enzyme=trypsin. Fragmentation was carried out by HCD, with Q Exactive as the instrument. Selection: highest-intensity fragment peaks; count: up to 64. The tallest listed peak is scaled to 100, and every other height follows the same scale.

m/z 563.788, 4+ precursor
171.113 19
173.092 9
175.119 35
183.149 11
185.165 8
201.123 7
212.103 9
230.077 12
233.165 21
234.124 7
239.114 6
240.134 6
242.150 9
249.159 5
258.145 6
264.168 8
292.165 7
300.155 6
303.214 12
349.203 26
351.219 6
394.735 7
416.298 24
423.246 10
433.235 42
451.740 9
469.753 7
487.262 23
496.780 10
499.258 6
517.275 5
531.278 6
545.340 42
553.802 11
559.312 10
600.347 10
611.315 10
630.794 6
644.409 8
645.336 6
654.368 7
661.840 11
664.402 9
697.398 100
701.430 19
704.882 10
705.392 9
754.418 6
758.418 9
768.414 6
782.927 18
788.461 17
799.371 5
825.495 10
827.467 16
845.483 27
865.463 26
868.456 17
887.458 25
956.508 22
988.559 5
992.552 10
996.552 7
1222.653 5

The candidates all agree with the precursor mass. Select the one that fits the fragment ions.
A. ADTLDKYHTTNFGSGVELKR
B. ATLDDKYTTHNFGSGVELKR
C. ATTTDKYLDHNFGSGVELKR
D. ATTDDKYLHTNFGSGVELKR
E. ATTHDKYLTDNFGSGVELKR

E
For the b and y ions, the match counts are 15 for A, 16 for B, 16 for C, 16 for D and 18 for E.

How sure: almost certain, 99%
Identified fragments: 545.340 y(4)+ | 175.119 y(1)+ | 845.483 y(8)+ | 416.298 y(3)+ | 701.430 y(6)+ | 788.461 y(7)+ | 827.467 y(8)-H2O+ | 303.214 y(2)+ | 553.802 y(10)++ | 661.840 y(12)++ | 496.780 y(9)++ | 992.552 y(9)+ | 611.315 y(11)++ | 423.246 y(8)++ | 173.092 b(2)+ | 644.409 y(5)+ | 264.168 y(4)-H2O++ | 394.735 y(7)++ | 630.794 b(11)++ | 351.219 y(6)++ | 799.371 b(7)-H2O+